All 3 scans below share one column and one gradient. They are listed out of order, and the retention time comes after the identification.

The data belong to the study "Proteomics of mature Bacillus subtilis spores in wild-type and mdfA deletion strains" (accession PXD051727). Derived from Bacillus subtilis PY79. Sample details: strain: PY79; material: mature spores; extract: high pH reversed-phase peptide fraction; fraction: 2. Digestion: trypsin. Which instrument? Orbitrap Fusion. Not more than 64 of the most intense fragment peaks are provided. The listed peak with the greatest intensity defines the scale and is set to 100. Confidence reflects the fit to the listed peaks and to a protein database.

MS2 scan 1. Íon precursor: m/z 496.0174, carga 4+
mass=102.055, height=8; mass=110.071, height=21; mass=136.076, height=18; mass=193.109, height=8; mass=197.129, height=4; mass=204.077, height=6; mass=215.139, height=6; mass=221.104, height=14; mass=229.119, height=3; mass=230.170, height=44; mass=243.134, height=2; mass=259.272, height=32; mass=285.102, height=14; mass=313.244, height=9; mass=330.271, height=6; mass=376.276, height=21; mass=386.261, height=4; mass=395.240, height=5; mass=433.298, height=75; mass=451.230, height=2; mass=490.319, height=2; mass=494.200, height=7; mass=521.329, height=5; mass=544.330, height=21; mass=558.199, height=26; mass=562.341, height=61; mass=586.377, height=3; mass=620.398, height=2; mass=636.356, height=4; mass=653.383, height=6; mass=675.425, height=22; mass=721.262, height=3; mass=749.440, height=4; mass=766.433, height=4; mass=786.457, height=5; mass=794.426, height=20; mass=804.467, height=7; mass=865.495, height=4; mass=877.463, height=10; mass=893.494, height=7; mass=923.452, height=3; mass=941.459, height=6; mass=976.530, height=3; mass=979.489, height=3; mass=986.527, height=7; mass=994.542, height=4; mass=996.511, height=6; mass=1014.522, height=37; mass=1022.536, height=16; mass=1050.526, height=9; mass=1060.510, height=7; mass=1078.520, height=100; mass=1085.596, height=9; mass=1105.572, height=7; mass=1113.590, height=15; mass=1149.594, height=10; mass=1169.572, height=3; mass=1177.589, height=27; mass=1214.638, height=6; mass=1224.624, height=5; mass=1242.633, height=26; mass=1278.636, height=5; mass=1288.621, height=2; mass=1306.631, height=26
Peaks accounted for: 102.06 (immonium E); 110.07 (immonium H); 136.08 (immonium Y); 215.14 (int(EI-CO)); 221.10 (b2-CH4SO); 229.12 (int(VE)); 230.17 (tag ion); 243.13 (int(EI)); 285.10 (b2); 376.28 (y1); 433.30 (y2); 494.20 (b5-CH4SO); 521.33 (int(YK[TMT6plex])); 544.33 (y3-H2O); 558.20 (b5); 562.34 (y3); 586.38 (int(K[TMT6plex]VE)); 620.40 (int(YK[TMT6plex]V)); 636.36 (int(DYK[TMT6plex])); 675.43 (y4); 721.26 (b6); 749.44 (int(YK[TMT6plex]VE)); 786.46 (y5-H2O); 804.47 (y5); 1014.52 (b7-CH4SO); 1050.53 (a7); 1060.51 (b7-H2O); 1078.52 (b7); 1113.59 (b8-CH4SO); 1149.59 (a8); 1177.59 (b8); 1242.63 (b9-CH4SO); 1278.64 (a9); 1288.62 (b9-H2O); 1306.63 (b9)
What it could be:
* HM[Oxidation]GTDYK[TMT6plex]VEIEGK[TMT6plex] | 0.99
RT (min): 39.3

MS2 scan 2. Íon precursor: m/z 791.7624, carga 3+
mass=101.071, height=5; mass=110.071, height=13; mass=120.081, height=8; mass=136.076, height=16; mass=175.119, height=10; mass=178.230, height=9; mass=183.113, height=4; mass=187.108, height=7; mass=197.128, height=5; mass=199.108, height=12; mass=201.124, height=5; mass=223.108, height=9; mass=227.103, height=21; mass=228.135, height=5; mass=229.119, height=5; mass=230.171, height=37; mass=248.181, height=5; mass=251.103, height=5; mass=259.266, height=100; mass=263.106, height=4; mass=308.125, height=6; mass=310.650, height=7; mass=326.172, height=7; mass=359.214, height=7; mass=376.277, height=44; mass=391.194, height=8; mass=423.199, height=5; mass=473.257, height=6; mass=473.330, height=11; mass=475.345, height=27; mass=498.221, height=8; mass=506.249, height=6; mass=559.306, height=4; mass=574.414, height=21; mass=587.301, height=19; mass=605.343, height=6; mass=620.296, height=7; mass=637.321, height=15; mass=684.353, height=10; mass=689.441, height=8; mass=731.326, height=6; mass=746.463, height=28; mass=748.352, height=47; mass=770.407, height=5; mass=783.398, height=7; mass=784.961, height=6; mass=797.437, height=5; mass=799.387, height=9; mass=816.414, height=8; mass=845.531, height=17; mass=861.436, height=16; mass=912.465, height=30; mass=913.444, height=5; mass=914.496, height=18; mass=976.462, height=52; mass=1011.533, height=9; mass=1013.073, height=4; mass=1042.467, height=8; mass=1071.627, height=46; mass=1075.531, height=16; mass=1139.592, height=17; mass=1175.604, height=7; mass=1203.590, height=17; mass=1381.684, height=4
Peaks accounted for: 101.07 (immonium Q); 197.13 (int(VP)); 199.11 (int(PE-CO)); 201.12 (int(ID-CO)); 227.10 (int(PE)); 228.14 (int(VQ)); 229.12 (int(ID)); 230.17 (tag ion); 326.17 (int(VPE)); 359.21 (b1); 376.28 (y1); 475.35 (y2); 498.22 (int(PEVGD)); 506.25 (b2); 574.41 (y3); 620.30 (b3); 684.35 (b4-CH4SO); 689.44 (y4); 731.33 (b4-NH3); 746.46 (y5); 748.35 (b4); 797.44 (b5-CH4SO); 845.53 (y6); 861.44 (b5); 912.47 (b6-CH4SO); 976.46 (b6); 1011.53 (b7-CH4SO); 1071.63 (y8); 1075.53 (b7); 1139.59 (b8-CH4SO); 1203.59 (b8)
What it could be:
* [TMT6plex]-EM[Oxidation]NQIDVQVPEVGDVVK[TMT6plex] | 0.99
RT (min): 73.8

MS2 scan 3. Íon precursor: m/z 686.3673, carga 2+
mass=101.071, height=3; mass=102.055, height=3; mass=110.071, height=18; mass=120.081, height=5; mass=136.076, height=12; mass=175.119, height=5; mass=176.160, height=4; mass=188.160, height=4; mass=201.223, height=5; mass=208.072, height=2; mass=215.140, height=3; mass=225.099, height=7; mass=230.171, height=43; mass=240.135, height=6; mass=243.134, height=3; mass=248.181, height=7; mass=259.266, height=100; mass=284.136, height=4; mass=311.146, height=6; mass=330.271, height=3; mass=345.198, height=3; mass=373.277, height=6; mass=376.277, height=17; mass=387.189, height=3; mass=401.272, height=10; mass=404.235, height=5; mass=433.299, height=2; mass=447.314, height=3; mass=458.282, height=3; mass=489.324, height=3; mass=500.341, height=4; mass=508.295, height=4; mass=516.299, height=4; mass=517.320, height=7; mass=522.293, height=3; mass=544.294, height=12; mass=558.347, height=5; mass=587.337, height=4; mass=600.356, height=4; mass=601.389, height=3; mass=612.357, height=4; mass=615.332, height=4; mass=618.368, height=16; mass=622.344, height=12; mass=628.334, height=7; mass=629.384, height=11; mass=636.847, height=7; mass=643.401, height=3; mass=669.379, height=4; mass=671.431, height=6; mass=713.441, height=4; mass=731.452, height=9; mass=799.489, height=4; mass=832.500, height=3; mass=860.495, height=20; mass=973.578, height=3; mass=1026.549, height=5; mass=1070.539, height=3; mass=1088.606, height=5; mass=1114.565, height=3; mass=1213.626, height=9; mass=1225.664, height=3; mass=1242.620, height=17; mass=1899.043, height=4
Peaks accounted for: 101.07 (immonium Q); 102.06 (immonium E); 110.07 (immonium H); 230.17 (tag ion); 284.14 (y2); 404.24 (b2); 489.32 (a3); 517.32 (b3); 600.36 (b4-H2O); 618.37 (b4); 713.44 (b5-H2O); 731.45 (b5); 832.50 (a6); 860.50 (b6); 973.58 (b7); 1088.61 (b8); 1225.66 (b9)
What it could be:
* [TMT6plex]-SSITIELN[Deamidated]HQ | 0.98
RT (min): 52.6